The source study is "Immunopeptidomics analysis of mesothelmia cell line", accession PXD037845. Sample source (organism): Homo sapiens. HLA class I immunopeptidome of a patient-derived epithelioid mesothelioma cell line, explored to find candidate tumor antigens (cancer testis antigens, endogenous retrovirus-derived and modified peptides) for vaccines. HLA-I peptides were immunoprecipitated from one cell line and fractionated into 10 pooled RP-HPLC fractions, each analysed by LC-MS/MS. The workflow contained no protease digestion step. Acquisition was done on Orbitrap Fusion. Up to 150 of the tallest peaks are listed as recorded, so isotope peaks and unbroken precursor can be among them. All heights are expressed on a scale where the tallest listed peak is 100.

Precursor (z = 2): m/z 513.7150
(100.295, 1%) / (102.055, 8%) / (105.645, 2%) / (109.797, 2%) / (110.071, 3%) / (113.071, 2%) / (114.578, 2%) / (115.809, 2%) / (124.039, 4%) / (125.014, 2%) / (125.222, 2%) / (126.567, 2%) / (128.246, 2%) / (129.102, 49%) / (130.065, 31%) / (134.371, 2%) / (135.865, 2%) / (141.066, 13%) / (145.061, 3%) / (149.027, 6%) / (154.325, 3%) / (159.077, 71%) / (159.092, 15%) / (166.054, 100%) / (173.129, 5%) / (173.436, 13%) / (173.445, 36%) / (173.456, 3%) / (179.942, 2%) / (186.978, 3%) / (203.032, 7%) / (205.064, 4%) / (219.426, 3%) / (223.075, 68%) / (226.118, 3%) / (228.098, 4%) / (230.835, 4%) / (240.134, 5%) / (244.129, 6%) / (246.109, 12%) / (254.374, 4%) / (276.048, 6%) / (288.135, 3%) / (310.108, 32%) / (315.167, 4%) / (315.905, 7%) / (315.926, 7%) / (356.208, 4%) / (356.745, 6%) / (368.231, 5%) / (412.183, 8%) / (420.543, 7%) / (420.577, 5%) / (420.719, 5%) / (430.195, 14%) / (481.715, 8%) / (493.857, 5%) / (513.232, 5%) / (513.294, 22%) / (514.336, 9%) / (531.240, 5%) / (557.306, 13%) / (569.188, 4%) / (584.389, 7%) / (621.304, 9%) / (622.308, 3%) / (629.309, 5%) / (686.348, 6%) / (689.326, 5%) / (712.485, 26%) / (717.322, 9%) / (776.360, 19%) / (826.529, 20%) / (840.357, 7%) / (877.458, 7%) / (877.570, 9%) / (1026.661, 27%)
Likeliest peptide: GEKDTWSGM(ox)
Chance of being right: 99%
Runners-up: none close
Chemical formula: C42H63N11O17S | Error: +3.0 ppm | Matched intensity: 47% | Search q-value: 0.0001 | Taxon: Homo sapiens
Peak annotations:
* 166.054 = y1+
* 159.077 = a2+
* 223.075 = y2+
* 310.108 = y3+
* 776.360 = y7-CH4SO+
* 159.092 = imm(W)
* 430.195 = b4+
* 246.109 = y3-CH4SO+
* 717.322 = b6+
* 412.183 = b4-H2O+
* 102.055 = imm(E)
* 481.715 = precursor-CH4SO++
* 840.357 = y7+
* 244.129 = int. KD
* 689.326 = a6+
* 531.240 = b5+
* 315.167 = b3+
* 205.064 = y2-H2O+
* 288.135 = int. TW
* 145.061 = int. SG